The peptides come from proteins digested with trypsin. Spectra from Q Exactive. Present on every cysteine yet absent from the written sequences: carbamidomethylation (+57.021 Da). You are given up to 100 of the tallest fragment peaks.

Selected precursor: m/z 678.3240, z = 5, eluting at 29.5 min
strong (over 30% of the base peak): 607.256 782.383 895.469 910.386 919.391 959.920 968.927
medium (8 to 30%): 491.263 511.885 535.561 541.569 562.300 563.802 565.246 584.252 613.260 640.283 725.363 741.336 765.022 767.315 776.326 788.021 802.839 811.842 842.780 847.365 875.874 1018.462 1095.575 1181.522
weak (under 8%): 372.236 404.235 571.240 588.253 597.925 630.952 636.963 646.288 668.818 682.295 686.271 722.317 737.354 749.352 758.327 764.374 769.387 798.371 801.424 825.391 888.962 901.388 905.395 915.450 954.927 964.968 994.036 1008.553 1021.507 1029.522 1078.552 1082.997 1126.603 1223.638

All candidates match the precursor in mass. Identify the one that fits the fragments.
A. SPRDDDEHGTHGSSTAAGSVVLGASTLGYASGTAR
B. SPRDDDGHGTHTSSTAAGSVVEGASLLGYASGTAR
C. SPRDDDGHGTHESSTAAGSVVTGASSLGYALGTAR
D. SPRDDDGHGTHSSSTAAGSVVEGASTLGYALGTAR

B
Counting the matched b and y ions gives 7 for A, 28 for B, 10 for C and 3 for D.

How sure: secure, 99%
Peak labels: 491.263 y5 | 562.300 y6 +A | 725.363 y7 +Y | 782.383 y8 +G | 895.469 y9 +L | 1008.553 y10 +L | 1095.575 y11 +S | 1223.638 y13 +GA | 571.240 b5 | 686.271 b6 +D | 588.253 b11^2 | 682.295 b13^2 +TS | 776.326 b15^2 +ST | 811.842 b16^2 +A | 541.569 b16^3 | 847.365 b17^2 +A | 565.246 b17^3 | 875.874 b18^2 +G | 584.252 b18^3 | 919.391 b19^2 +S | 613.260 b19^3 | 968.927 b20^2 +V | 646.288 b20^3 | 1018.462 b21^2 +V | 1082.997 b22^2 +E | 722.317 b22^3 | 741.336 b23^3 +G | 765.022 b24^3 +A | 764.374 y8-18 | 1078.552 y11-17 | 767.315 b15-18^2 | 802.839 b16-18^2 | 910.386 b19-18^2 | 959.920 b20-18^2 | 1181.522 b25-18^2